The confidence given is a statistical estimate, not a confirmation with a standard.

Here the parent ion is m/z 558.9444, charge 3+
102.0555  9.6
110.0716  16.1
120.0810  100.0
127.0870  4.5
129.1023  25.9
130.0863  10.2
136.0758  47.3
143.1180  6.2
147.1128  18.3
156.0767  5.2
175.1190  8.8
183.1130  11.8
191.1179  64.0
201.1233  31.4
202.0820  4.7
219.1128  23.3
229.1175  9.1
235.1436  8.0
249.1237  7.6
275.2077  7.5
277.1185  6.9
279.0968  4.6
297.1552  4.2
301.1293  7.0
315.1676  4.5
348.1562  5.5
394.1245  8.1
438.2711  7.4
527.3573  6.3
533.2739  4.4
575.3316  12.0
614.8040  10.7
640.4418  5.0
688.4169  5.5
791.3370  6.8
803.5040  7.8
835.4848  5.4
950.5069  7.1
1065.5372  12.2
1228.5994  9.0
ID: AFEVYDDFLHYKK
Match confidence: 99%
Modified residues: none | Calculated mass: 1673.8090 Da | Share of listed intensity explained: 85% | Backbone bonds with an ion: 11 of 12
Peak labels: 120.08 immonium F, 191.12 a2, 136.08 immonium Y, 201.12 int(EV-CO), 129.10 y1-H2O, 219.11 b2, 147.11 y1, 110.07 immonium H, 1065.54 y8, 575.33 y4, 614.80 y9++, 130.09 y1-NH3, 102.06 immonium E, 229.12 int(EV), 1228.60 y9, 394.12 int(YDD), 249.12 int(FE-CO), 275.21 y2, 438.27 y3, 950.51 y7, 301.13 int(HY), 277.12 int(FE), 688.42 y5, 348.16 b3, 835.48 y6, 279.10 int(YD), 533.27 y8++

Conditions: Taxon: Homo sapiens. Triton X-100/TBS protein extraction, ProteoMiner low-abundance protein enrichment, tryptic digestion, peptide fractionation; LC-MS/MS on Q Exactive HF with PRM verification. Sample conditions: material: liver tissue; method: LC-MS/MS, Q Exactive HF. Fragmentation type: HCD.